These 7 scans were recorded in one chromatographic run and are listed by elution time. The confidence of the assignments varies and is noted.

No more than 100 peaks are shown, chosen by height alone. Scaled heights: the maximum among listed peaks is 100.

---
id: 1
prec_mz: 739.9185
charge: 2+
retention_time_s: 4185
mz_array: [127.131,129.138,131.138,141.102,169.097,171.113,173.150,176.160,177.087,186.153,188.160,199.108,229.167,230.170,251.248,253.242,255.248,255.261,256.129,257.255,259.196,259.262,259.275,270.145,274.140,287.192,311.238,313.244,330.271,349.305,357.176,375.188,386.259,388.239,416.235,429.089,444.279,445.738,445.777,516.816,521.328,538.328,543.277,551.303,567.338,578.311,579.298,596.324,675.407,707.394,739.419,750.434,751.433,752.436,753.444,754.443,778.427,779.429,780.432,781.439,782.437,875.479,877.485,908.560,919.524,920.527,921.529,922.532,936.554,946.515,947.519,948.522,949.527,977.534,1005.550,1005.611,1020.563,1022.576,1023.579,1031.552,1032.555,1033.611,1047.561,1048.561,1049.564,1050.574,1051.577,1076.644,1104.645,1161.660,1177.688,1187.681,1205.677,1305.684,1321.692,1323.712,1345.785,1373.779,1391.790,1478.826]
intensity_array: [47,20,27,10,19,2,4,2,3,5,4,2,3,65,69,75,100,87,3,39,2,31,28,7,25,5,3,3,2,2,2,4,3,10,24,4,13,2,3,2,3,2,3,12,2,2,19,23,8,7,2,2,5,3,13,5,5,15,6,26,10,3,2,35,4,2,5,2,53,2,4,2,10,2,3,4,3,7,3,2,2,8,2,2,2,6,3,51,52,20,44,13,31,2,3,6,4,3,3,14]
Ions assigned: reporter (127.13), reporter (129.14), reporter (131.14), y2 (177.09), intact tag (230.17), y3-H2O (256.13), a1 (259.20), int. PAT (270.15), y3 (274.14), b1 (287.19), y4-H2O (357.18), y4 (375.19), a2 (388.24), b2 (416.24), y6 (543.28), a3 (551.30), b3 (579.30), a4 (908.56), b4-NH3 (919.52), b4-NH3+i (920.53), b4 (936.55), a5 (1005.61), b5 (1033.61), a6 (1076.64), b6 (1104.65), b7-H2O (1187.68), a9 (1345.79), b9 (1373.78), precursor (1478.83)
Putative peptide: [+229.1629]-GEYK[+229.1629]PATPAS
Confidence: firm
PTMs: a TMT 6/10/11-plex tag on the N-terminus and a TMT 6/10/11-plex tag on K4; Precursor mass error: +2.8 ppm; Explained intensity: 39%; Order taken from the database: none

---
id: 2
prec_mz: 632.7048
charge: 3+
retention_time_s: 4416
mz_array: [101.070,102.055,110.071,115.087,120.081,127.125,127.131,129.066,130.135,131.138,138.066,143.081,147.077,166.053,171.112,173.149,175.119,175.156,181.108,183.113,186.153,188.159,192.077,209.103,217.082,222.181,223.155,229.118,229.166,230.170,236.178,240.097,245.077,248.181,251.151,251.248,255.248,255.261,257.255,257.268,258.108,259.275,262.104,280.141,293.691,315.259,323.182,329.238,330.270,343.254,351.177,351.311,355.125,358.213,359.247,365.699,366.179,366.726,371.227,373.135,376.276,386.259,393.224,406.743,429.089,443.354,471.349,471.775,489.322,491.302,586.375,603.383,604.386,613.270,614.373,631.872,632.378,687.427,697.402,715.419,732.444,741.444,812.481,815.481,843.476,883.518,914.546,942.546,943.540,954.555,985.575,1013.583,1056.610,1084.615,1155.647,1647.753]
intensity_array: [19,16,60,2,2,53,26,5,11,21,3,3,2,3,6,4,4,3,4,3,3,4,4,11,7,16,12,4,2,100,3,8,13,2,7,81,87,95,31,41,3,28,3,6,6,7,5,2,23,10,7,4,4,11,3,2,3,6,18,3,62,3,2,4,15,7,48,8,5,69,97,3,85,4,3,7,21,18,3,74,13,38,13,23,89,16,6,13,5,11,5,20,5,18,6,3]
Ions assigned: Imm-Q (101.07), Imm-E (102.06), Imm-H (110.07), int. AA-CO (115.09), reporter (127.13), reporter (127.13), reporter (130.14), reporter (131.14), int. AA (143.08), int. VA (171.11), int. AH-CO (181.11), int. AH (209.10), int. DE-CO (217.08), int. HL-CO (223.16), int. LD (229.12), intact tag (230.17), b2(2+) (236.18), int. EQ-H2O (240.10), int. DE (245.08), int. HL (251.15), int. EQ (258.11), int. AAH (280.14), b3(2+) (293.69), a1 (330.27), int. AAAH (351.18), int. DEQ-H2O (355.13), b4(2+) (358.21), y1-NH3 (359.25), int. HLD (366.18), y4(2+) (371.23), int. DEQ (373.14), y1 (376.28), int. AAHL (393.22), y5(2+) (406.74), a2 (443.35), b2 (471.35), b6(2+) (471.78), y2 (491.30), b3 (586.38), y3 (604.39), a4 (687.43), b4-H2O (697.40), b4 (715.42), y4 (741.44), y5 (812.48), a5 (815.48), b5 (843.48), y6 (883.52), a6 (914.55), b6 (942.55), y7 (954.56), b7 (1013.58), b8 (1084.62), b9 (1155.65)
Putative peptide: K[+229.1629]LDEQVAAAHLDK[+229.1629]
Confidence: firm
PTMs: a TMT 6/10/11-plex tag on K1 and a TMT 6/10/11-plex tag on K13; Precursor mass error: +2.3 ppm; Explained intensity: 68%; Order taken from the database: K1-L2

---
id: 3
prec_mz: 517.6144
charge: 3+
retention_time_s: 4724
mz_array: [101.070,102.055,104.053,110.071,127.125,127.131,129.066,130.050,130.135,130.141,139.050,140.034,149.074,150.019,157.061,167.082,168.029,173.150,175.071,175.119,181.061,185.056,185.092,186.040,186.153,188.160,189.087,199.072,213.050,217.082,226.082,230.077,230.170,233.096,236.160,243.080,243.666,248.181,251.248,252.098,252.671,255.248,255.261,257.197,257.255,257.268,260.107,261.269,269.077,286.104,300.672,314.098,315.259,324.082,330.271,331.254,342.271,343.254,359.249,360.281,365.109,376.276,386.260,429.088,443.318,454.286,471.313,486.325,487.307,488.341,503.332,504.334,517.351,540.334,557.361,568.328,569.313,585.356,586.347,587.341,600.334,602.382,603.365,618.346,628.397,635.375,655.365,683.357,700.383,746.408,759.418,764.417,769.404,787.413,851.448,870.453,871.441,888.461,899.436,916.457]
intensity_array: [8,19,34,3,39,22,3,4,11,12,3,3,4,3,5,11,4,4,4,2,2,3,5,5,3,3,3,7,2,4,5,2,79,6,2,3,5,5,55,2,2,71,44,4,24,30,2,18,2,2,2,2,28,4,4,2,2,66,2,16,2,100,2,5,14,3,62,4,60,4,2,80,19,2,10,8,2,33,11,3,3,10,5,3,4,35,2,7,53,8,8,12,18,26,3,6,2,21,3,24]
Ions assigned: Imm-Q (101.07), Imm-E (102.06), Imm-M (104.05), reporter (127.13), reporter (127.13), reporter (130.14), reporter (130.14), int. SE-CO (189.09), int. SE-H2O (199.07), int. SE (217.08), int. NN[+0.9840] (230.08), intact tag (230.17), y2(2+) (252.67), int. MQ (260.11), a1 (315.26), b1 (343.25), y1-NH3 (359.25), y1 (376.28), a2 (443.32), b2-NH3 (454.29), b2 (471.31), y2-H2O (486.33), y2-NH3 (487.31), y2 (504.33), a3 (557.36), b3-NH3 (568.33), b3 (585.36), y3-NH3 (618.35), y3 (635.38), b4-NH3 (683.36), b4 (700.38), y4-H2O (746.41), a5 (759.42), y4 (764.42), b5-H2O (769.40), b5 (787.41), y5 (851.45), a6 (888.46), b6-NH3 (899.44), b6 (916.46)
Putative peptide: [+229.1629]-LQNN[+0.9840]SEMQK[+229.1629]
Confidence: fair
Other possibilities: [+229.1629]-LQN[+0.9840]NSEMQK[+229.1629], speculative

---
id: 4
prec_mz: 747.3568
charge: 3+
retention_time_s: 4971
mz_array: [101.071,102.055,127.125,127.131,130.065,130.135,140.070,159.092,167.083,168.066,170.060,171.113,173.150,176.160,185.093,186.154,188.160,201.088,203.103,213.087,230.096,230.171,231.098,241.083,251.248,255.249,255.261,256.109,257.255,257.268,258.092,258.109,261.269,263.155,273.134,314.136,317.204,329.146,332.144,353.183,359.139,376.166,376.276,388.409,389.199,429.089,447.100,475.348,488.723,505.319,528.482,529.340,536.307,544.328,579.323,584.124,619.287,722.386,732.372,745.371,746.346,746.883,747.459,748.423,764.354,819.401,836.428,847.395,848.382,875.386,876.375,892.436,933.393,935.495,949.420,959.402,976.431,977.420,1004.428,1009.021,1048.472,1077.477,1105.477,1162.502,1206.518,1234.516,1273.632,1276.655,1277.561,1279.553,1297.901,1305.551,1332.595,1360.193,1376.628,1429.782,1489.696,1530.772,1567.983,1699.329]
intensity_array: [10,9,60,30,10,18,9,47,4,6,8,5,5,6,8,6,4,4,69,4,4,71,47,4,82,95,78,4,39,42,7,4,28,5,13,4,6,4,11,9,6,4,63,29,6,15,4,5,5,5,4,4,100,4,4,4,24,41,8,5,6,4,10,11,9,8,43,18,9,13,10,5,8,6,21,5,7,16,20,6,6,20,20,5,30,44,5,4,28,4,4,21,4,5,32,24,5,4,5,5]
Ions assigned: Imm-Q (101.07), Imm-E (102.06), reporter (127.13), reporter (127.13), reporter (130.14), Imm-W (159.09), a2 (203.10), b2-H2O (213.09), intact tag (230.17), b2 (231.10), b3-H2O (314.14), int. QEA (329.15), b3 (332.14), y3-NH3(2+) (353.18), int. PC[+57.0215]T (359.14), y1 (376.28), int. TMR (389.20), y2 (536.31), b5 (619.29), y3 (722.39), y4-NH3 (819.40), y4 (836.43), a7 (848.38), b7 (876.38), y5 (935.50), a8 (949.42), b8-H2O (959.40), b8 (977.42), a9 (1077.48), b9 (1105.48), a10 (1206.52), b10 (1234.52), a11 (1277.56), b11 (1305.55)
Putative peptide: TETMRPC[+57.0215]TQEAVNWC[+57.0215]K[+229.1629]
Confidence: firm
PTMs: carbamidomethylation on C7, carbamidomethylation on C15 and a TMT 6/10/11-plex tag on K16; Precursor mass error: +4.4 ppm; Explained intensity: 53%; Order taken from the database: T1-E2, M4-R5, P6-C7

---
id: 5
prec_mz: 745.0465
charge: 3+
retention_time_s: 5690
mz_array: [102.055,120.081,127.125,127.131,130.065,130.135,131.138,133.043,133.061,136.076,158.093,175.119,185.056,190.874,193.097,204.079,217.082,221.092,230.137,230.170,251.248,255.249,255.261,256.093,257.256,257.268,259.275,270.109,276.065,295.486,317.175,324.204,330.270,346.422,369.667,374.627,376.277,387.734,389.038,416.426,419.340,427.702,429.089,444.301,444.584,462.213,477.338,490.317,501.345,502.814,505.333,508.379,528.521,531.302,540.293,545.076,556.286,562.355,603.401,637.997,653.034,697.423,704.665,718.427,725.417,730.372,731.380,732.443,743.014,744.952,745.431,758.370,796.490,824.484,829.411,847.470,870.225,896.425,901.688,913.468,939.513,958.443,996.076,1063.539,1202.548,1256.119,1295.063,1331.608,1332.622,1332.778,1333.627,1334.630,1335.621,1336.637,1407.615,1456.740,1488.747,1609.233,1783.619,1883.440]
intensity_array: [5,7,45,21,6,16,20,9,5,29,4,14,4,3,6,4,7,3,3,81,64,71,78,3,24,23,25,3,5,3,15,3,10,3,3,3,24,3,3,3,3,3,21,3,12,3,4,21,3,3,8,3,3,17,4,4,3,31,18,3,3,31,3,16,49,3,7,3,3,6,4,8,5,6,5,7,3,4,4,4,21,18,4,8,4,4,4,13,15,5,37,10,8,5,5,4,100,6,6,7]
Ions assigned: Imm-E (102.06), Imm-F (120.08), reporter (127.13), reporter (127.13), reporter (130.14), reporter (131.14), Imm-C(cam) (133.04), Imm-Y (136.08), intact tag (230.17), a1 (330.27), y1 (376.28), a2 (477.34), y2 (490.32), b2 (505.33), b3 (562.36), y3 (603.40), a4 (697.42), y4 (718.43), b4 (725.42), a5 (796.49), b5 (824.48), y5 (847.47), b6 (939.51), y7 (1063.54)
Putative peptide: K[+229.1629]FGYVDC[+57.0215]ASEEDLNK[+229.1629]
Confidence: firm
PTMs: a TMT 6/10/11-plex tag on K1, carbamidomethylation on C7 and a TMT 6/10/11-plex tag on K15; Precursor mass error: +1.7 ppm; Explained intensity: 38%; Order taken from the database: K1-F2, C7-A8, S9-E10

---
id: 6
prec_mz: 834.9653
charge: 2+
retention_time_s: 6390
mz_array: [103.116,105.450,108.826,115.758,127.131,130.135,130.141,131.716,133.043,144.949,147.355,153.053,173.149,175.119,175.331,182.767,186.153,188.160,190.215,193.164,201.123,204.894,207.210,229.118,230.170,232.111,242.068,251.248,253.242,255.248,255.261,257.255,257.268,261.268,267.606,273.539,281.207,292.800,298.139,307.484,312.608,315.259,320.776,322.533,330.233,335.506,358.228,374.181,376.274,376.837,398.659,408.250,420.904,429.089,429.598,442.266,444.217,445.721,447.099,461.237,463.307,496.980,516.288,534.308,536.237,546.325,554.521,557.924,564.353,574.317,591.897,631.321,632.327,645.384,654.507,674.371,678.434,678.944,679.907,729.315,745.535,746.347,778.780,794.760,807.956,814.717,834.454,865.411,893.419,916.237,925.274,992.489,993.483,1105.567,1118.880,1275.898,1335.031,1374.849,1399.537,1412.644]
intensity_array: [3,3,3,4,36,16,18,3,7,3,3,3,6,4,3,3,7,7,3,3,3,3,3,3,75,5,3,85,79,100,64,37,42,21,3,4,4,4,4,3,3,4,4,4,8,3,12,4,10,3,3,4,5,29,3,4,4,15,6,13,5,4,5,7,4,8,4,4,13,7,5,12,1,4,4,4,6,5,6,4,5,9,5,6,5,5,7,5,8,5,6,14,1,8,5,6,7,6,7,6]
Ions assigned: reporter (127.13), reporter (130.14), reporter (130.14), intact tag (230.17), a1 (330.23), b1 (358.23), y1 (376.27), y2 (463.31), b3 (516.29), y3 (564.35), b4 (631.32), b4+i (632.33), b5-NH3 (729.32), b5 (746.35), b6 (893.42), b7 (992.49), b8 (1105.57)
Putative peptide: [+229.1629]-QTGN[+0.9840]DFVITSK[+229.1629]
Confidence: good
PTMs: a TMT 6/10/11-plex tag on the N-terminus, deamidation on N4 and a TMT 6/10/11-plex tag on K11; Precursor mass error: +1.5 ppm; Explained intensity: 24%; Order taken from the database: T2-G3

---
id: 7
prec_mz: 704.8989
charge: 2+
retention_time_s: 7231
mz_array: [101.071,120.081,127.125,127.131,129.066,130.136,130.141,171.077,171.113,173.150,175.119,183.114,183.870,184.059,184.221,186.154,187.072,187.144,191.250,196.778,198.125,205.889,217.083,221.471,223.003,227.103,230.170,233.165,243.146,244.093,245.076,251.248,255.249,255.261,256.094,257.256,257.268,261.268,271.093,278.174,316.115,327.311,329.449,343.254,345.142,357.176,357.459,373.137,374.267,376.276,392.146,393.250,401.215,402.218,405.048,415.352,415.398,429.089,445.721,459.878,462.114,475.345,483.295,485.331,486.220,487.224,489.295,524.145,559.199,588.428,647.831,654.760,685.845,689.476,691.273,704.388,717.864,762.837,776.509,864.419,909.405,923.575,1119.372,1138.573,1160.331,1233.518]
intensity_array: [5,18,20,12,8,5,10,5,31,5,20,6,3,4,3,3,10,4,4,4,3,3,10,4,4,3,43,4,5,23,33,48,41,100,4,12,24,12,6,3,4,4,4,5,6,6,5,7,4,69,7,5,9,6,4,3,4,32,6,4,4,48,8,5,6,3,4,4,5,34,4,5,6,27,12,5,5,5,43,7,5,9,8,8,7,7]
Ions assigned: Imm-F (120.08), reporter (127.13), reporter (127.13), reporter (130.14), reporter (130.14), b2 (171.11), intact tag (230.17), int. GAD (244.09), int. ADE (316.12), b4 (357.18), int. GADE (373.14), y1 (376.28), int. DEF (392.15), y2 (475.35), b5 (486.22), b5+i (487.22), y3 (588.43), y4 (689.48), y5 (776.51), y6 (923.58)
Putative peptide: IGADEFSTLVK[+229.1629]
Confidence: firm
PTMs: a TMT 6/10/11-plex tag on K11; Precursor mass error: +1.4 ppm; Explained intensity: 41%; Order taken from the database: I1-G2, A3-D4

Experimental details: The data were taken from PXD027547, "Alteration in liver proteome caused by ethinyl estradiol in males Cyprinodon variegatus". Sample species: Cyprinodon variegatus. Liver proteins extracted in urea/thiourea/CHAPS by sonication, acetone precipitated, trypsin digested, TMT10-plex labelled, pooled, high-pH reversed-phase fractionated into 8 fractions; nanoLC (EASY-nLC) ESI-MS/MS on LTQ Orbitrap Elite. Sample conditions: run type: fraction series; material: liver; sex: male; TMT mix: 5 ethinyl estradiol 100 ng/L pools and 5 solvent control (DMSO) pools; time: 7 days exposure. The proteins had been digested by trypsin. Tandem mass spectra were obtained on LTQ Orbitrap Elite.